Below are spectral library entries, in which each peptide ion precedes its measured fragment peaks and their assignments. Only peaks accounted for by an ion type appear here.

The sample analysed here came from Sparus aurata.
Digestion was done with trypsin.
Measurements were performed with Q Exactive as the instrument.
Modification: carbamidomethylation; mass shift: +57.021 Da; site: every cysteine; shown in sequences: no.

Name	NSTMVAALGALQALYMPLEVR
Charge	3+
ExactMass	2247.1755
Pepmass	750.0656
175.1186 = 18 "y_1"
200.1028 = 9 "internal QA"
202.0819 = 16 "b_2"
242.1494 = 30 "internal LQ"
274.1868 = 44 "y_2"
285.1187 = 21 "b_3-H2O"
303.1294 = 9 "b_3"
313.1855 = 10 "internal ALQ"
340.1863 = 12 "internal PLE"
384.2251 = 12 "internal ALQA"
403.2298 = 9 "y_3"
416.1581 = 10 "b_4-H2O"
434.1672 = 8 "b_4"
516.3139 = 11 "y_4"
613.3648 = 90 "y_5"
744.4068 = 62 "y_6"
845.4116 = 9 "b_9"
907.4688 = 100 "y_7"
1020.5543 = 41 "y_8"
1091.5931 = 50 "y_9"
1219.6522 = 23 "y_10"
1460.7936 = 9 "y_13"
//
Est. probability: 99%

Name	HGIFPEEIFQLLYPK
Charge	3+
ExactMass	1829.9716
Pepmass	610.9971
129.1022 = 21 "y_1-H2O"
130.0860 = 10 "y_1-NH3"
136.0754 = 21 "imm Y"
147.1126 = 24 "y_1"
195.0872 = 27 "b_2"
199.1805 = 6 "internal LL-CO"
214.1552 = 4 "internal QL-CO"
226.1544 = 19 "y_2-H2O"
227.1019 = 8 "internal PE"
227.1752 = 5 "internal LL"
233.1273 = 6 "internal YP-CO"
242.1488 = 11 "internal QL"
244.1650 = 100 "y_2"
259.0931 = 3 "internal EE"
261.1224 = 4 "internal YP"
276.1338 = 39 "internal FQ"
276.6497 = 4 "b_5^2"
290.1600 = 11 "b_3-H2O"
308.1708 = 37 "b_3"
355.2326 = 14 "internal QLL"
356.1444 = 15 "internal PEE"
389.2173 = 34 "y_3-H2O"
407.2279 = 57 "y_3"
427.2435 = 17 "a_4"
455.2391 = 94 "b_4"
462.2359 = 4 "b_8^2"
502.3015 = 10 "y_4-H2O"
518.2960 = 5 "internal QLLY"
520.3116 = 12 "y_4"
633.3960 = 20 "y_5"
653.3376 = 3 "a_6"
681.3334 = 36 "b_6"
744.4285 = 9 "y_6-NH3"
761.4529 = 18 "y_6"
782.3837 = 22 "a_7"
792.3638 = 10 "b_7-H2O"
810.3765 = 89 "b_7"
895.4683 = 7 "a_8"
908.5210 = 23 "y_7"
923.4597 = 50 "b_8"
1070.5281 = 8 "b_9"
1071.5293 = 9 "b_9 M+1"
1198.5870 = 13 "b_10"
1311.6631 = 8 "b_11"
//
Est. probability: 99%